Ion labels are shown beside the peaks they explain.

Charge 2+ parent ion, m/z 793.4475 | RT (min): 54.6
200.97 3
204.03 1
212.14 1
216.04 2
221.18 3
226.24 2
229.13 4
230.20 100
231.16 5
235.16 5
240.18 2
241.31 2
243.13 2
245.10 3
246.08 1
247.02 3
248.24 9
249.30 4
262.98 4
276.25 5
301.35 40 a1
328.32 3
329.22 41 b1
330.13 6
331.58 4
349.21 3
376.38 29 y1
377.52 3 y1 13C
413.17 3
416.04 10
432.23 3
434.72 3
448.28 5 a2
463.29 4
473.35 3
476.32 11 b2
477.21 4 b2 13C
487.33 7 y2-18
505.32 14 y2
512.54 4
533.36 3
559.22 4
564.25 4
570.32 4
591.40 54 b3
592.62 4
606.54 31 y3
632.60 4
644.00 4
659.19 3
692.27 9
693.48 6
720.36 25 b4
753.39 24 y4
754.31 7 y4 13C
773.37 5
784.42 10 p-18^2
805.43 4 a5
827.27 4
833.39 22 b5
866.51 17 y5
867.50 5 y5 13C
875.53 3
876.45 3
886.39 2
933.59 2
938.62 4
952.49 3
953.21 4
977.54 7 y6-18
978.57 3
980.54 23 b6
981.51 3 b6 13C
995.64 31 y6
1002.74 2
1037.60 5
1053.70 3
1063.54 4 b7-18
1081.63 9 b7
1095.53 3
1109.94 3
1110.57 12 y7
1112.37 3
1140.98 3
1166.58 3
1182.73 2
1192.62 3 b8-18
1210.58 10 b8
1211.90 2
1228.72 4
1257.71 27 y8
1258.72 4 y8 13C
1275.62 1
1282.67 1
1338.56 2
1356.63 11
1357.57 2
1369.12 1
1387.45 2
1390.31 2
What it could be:
- [TMT6plex]-VFDELFTEK[TMT6plex] (prob. 0.99)
Modified residues: a TMT 6/10/11-plex tag on the N-terminus and a TMT 6/10/11-plex tag on K9; Calculated monoisotopic mass: 1584.8805 Da; Precursor error: -0.0 ppm; Explained intensity: 59%; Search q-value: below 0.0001; Measured neutral mass: 1584.880 Da; Order taken from the database: none

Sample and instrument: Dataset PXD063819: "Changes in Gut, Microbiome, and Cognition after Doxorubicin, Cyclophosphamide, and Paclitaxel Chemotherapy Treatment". organism=Mus musculus. Protease used: trypsin. The spectra were recorded on Orbitrap Eclipse. The fragment scans are low resolution (about ±0.5 m/z).